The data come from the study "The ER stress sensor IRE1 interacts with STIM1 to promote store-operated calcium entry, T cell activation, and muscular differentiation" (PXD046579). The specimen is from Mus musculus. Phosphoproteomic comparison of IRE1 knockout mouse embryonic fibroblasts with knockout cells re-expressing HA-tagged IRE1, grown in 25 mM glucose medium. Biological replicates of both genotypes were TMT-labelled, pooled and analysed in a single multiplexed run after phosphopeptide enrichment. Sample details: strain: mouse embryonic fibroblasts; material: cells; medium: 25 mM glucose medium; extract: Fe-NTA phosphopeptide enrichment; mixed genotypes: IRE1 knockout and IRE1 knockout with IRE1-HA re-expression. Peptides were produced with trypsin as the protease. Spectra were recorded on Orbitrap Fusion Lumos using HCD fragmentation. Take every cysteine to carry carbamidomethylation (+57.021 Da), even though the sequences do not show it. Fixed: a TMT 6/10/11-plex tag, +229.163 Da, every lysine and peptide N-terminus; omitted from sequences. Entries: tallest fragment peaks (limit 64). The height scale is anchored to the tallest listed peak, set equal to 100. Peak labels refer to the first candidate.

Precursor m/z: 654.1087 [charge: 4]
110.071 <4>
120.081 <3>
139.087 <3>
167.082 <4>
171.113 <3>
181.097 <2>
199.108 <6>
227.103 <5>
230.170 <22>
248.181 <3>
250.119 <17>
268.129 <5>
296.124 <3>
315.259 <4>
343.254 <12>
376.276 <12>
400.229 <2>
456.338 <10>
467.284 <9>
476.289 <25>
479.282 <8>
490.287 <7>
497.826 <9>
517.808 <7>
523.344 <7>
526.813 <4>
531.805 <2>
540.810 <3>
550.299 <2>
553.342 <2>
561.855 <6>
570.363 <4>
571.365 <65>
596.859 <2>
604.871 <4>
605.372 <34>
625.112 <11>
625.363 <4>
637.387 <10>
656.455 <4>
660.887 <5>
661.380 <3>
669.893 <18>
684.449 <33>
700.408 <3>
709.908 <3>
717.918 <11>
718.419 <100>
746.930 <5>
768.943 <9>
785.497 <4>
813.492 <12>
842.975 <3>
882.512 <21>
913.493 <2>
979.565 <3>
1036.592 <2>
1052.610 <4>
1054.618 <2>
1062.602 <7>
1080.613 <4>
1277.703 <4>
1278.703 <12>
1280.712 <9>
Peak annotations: 718.419 is y8²⁺; 571.365 is b3; 605.372 is y6²⁺; 684.449 is b4; 230.170 is whole tag; 882.512 is b6-H3PO4; 669.893 is y7²⁺; 376.276 is y1; 813.492 is b5; 343.254 is b1; 637.387 is y3; 456.338 is b2; 497.826 is y4²⁺; 768.943 is y9²⁺; 479.282 is y8³⁺; 523.344 is y2; 199.108 is PT internal; 561.855 is y5²⁺; 227.103 is PE internal; 660.887 is y7-H2O²⁺; 1080.613 is b8-H3PO4; 315.259 is a1; 656.455 is a4; 785.497 is a5; 709.908 is y8-NH3²⁺; 979.565 is b7-H3PO4; 661.380 is y7-NH3²⁺; 171.113 is PT-CO internal; 120.081 is imm. F; 553.342 is y5-NH3²⁺; 913.493 is PESQKN internal; 596.859 is y6-NH3²⁺; 181.097 is PT-H2O internal
Proposed peptide: LIDLES(ph)PTPESQKNFK, probability 98%
PTMs: phosphorylation on S6 | Theoretical neutral mass: 2612.4071 Da | Matched intensity: 71% | Cleavages seen: 14 of 15 | Organism: Mus musculus | Observed mass: 2612.406 Da